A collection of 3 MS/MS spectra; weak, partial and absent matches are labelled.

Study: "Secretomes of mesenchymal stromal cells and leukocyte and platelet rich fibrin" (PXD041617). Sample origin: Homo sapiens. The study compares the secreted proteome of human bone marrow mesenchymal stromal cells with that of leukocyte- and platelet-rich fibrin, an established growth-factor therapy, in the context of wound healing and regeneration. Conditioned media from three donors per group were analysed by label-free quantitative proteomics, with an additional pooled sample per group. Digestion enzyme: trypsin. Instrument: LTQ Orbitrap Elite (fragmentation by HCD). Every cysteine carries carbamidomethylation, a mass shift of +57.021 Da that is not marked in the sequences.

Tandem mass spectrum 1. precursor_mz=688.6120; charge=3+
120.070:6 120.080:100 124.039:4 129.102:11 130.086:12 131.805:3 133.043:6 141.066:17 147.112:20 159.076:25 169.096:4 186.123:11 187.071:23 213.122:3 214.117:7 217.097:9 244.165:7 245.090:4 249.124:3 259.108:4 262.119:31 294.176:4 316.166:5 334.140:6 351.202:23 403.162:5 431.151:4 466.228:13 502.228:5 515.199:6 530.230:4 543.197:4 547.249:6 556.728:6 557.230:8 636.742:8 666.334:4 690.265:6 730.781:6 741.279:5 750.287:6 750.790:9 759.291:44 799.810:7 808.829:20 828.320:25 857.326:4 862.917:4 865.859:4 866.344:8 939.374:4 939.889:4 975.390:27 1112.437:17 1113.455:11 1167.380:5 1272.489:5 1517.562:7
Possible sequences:
1. GEFNVGSTCHFSCDN(deam)GFK [0.99]
Precursor error: -0.4 ppm | Share of listed intensity explained: 80% | Protein match: P-selectin (SELP, P16109)
Assigned peaks: 147.11: y1, 294.18: y2, 351.20: y3, 466.23: y4, 741.28: y6, 828.32: y7, 975.39: y8, 1112.44: y9, 556.73: y9^2+, 1272.49: y10, 636.74: y10^2+, 730.78: y12^2+, 1517.56: y13, 759.29: y13^2+, 808.83: y14^2+, 865.86: y15^2+, 939.37: y16^2+, 187.07: b2, 334.14: b3, 547.25: b5, 799.81: b14^2+, 857.33: b15^2+, 129.10: y1-18, 130.09: y1-17, 750.29: y13-18^2+, 750.79: y13-17^2+, 431.15: b4-17, 530.23: b5-17, 159.08: a2, 186.12: internal-NV-28, 214.12: internal-NV, 262.12: internal-FN, 120.08: Imm-F, 133.04: Imm-C(cam), 557.23: y9^2+ isotope

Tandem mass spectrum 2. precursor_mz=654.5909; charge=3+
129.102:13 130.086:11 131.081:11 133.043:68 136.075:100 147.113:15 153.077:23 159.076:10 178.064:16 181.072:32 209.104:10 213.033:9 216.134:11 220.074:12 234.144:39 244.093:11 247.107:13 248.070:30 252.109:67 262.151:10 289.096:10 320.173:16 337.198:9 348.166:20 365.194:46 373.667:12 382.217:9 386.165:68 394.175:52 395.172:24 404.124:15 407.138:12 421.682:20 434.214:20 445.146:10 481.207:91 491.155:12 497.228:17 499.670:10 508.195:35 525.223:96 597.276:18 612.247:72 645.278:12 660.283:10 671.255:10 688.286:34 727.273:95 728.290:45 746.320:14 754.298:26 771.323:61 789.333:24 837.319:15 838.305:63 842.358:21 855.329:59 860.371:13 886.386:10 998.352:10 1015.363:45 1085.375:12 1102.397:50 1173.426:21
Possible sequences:
1. (carb)-HALCYTASCQDMSCSK [0.80]
Assigned peaks: 147.11: y1, 234.14: y2, 394.18: y3, 481.21: y4, 612.25: y5, 727.27: y6, 855.33: y7, 1015.36: y8, 1102.40: y9, 1173.43: y10, 181.07: b1, 252.11: b2, 365.19: b3, 525.22: b4, 688.29: b5, 789.33: b6, 395.17: b6^2+, 860.37: b7, 129.10: y1-18, 130.09: y1-17, 216.13: y2-18, 837.32: y7-18, 838.31: y7-17, 499.67: y8-17^2+, 1085.38: y9-17, 771.32: b6-18, 386.17: b6-18^2+, 842.36: b7-18, 421.68: b7-18^2+, 153.08: a1, 337.20: a3, 497.23: a4, 131.08: internal-AS-28, 159.08: internal-AS, 220.07: internal-SC-28, 244.09: internal-QD, 248.07: internal-SC, 289.10: internal-CQ, 404.12: internal-CQD, 491.16: internal-SCQD, 133.04: Imm-C(cam), 136.08: Imm-Y

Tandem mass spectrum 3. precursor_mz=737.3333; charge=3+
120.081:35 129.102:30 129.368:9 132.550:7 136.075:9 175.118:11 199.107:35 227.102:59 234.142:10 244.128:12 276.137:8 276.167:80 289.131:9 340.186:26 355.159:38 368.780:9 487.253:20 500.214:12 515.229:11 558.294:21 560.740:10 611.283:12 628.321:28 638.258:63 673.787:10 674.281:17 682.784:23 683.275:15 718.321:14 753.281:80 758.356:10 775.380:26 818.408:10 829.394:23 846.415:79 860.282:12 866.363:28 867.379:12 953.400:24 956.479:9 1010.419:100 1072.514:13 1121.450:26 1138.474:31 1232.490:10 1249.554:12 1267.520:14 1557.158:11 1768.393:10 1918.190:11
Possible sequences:
1. KCPELFAPEQGSLDCSDTR [0.99]
Precursor error: +0.0 ppm | Share of listed intensity explained: 83% | Protein match: P-selectin (SELP, P16109)
Assigned peaks: 175.12: y1, 276.17: y2, 638.26: y5, 753.28: y6, 866.36: y7, 953.40: y8, 1010.42: y9, 1138.47: y10, 1267.52: y11, 682.78: y12^2+, 718.32: y13^2+, 289.13: b2, 515.23: b4, 628.32: b5, 775.38: b6, 846.42: b7, 1072.51: b9, 1121.45: y10-17, 560.74: y10-18^2+, 673.79: y12-18^2+, 674.28: y12-17^2+, 611.28: b5-17, 758.36: b6-17, 829.39: b7-17, 199.11: internal-PE-28, 227.10: internal-PE, 340.19: internal-PEL, 355.16: internal-PEQ, 487.25: internal-PELF, 500.21: internal-CPEL, 558.29: internal-PELFA, 120.08: Imm-F